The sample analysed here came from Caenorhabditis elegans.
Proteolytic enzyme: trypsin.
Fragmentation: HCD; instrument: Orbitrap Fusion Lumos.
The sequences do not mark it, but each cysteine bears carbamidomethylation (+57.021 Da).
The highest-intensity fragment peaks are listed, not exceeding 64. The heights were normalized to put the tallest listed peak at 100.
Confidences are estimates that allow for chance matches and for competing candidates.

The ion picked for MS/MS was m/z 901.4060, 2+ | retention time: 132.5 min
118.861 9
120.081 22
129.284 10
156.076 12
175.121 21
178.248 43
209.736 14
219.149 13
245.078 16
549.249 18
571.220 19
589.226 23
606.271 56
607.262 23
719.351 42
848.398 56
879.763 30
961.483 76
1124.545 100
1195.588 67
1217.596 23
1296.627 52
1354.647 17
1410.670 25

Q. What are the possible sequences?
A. EDFNTAYLELGGMGER
ID confidence: 99%
Next best: none

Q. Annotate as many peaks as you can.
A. 175.121 is y1; 549.249 is y5; 606.271 is y6; 719.351 is y7; 848.398 is y8; 961.483 is y9; 1124.545 is y10; 1195.588 is y11; 1296.627 is y12; 1410.670 is y13; 245.078 is b2; 589.226 is b5-H2O; 120.081 is imm. F